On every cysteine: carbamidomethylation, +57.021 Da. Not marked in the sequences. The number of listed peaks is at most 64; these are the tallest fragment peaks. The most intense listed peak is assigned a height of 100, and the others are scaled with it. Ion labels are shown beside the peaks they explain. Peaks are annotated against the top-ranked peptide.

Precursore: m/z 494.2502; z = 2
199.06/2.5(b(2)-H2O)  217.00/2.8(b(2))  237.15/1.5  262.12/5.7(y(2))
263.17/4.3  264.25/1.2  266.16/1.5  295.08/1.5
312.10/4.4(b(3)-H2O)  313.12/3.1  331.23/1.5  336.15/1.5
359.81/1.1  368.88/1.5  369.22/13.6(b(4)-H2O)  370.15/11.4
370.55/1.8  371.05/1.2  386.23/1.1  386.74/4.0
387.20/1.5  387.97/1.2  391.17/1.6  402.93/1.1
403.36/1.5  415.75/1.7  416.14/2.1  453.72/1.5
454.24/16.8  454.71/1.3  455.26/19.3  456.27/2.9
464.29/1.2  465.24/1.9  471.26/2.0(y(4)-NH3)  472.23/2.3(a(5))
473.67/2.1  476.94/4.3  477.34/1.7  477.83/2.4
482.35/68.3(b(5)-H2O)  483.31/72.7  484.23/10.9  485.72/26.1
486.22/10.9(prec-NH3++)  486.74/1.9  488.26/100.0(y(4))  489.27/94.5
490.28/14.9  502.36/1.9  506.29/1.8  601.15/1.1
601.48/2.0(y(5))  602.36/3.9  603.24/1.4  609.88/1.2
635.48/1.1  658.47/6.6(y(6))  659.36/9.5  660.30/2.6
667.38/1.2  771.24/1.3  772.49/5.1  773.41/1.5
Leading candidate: ESLGLPEDK
Certainty: 99%
Other candidates: -
Molecular formula: C42H70N10O17
Calculated mass: 986.4920 Da
Precursor mass error: -6.3 ppm
Share of listed intensity explained: 38%
Bonds covered: 5 of 8
Residues the ladder does not order: E1-S2, P6-E7, D8-K9

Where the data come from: Species: Prymnesium parvum. Conditions of this sample: strain: 12B1; material: lyophilized cell pellet; extract: tryptic peptides (urea/SDS lysate). The protease used was trypsin. Peptides were fragmented with CID and the spectra were recorded on Orbitrap Fusion. Fragments were measured at unit resolution, so match them within 0.5 m/z.